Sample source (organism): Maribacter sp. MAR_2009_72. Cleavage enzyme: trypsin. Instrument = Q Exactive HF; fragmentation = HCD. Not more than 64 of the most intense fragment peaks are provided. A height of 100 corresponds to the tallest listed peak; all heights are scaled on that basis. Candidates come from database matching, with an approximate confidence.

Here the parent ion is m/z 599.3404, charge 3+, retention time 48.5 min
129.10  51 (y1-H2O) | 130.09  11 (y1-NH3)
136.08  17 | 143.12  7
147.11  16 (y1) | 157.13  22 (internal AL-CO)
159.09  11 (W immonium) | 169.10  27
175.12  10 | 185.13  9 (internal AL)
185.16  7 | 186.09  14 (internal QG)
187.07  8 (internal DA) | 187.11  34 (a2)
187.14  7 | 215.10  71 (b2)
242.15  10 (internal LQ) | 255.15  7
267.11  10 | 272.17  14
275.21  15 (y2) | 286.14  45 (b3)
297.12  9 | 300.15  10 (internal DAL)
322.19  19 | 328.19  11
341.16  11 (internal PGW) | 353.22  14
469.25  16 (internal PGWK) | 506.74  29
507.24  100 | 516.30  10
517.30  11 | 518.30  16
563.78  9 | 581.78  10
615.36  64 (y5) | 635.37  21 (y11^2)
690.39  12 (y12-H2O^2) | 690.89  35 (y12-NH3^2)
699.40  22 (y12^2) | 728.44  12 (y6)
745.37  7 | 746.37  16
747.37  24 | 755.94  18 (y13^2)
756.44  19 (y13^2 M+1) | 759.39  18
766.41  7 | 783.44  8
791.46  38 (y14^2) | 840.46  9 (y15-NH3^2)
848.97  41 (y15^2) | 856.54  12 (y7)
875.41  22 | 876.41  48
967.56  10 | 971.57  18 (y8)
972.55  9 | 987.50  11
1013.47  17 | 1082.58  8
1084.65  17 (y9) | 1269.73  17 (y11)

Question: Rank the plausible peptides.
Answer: VDALQGQIDKLPGWKK, confident, 99%

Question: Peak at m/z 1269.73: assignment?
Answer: m/z 1269.73 is y11: the last 11 residues (GQIDKLPGWKK), charge 1+.

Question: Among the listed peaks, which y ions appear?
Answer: y1, y2, y5, y6, y7, y8, y9, y11, y12, y13, y14 and y15.

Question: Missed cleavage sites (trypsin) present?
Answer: missed=2; after K10 and K15.